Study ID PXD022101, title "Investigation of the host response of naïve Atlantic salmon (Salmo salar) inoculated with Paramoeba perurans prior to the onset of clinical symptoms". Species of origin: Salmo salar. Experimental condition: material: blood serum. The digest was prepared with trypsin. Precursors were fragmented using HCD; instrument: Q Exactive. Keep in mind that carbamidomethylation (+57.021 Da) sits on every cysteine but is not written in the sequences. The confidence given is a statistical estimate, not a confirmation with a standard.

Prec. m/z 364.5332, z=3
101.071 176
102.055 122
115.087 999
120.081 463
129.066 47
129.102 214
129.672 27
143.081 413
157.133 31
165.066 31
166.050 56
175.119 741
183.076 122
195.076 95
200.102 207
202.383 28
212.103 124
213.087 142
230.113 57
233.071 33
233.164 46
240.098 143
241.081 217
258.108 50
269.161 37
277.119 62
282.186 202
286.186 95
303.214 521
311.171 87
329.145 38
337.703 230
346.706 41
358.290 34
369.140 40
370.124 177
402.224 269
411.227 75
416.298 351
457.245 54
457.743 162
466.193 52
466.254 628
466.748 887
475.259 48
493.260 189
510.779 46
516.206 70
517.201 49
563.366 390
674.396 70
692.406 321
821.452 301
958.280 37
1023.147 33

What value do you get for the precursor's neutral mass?
1090.578 Da, i.e. (m/z − 1.00728) × 3.

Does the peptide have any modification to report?
No modification to report.

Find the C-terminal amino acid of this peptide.
Arginine (R)

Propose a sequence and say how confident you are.
AAQEEFIKR
Reliability: firm, 99%

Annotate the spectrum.
101.071 immonium Q
102.055 immonium E
115.087 a2
120.081 immonium F
143.081 b2
175.119 y1
200.102 AQ internal
230.113 QE-CO internal
240.098 QE-H2O internal
258.108 QE internal
277.119 EF internal
282.186 y4^2
286.186 y2-NH3
303.214 y2
329.145 AQE internal
337.703 y5-H2O^2
346.706 y5^2
402.224 y6-H2O^2
411.227 y6^2
416.298 y3
466.254 y7-H2O^2
466.748 y7-NH3^2
475.259 y7^2
510.779 y8^2
563.366 y4
674.396 y5-H2O
692.406 y5
821.452 y6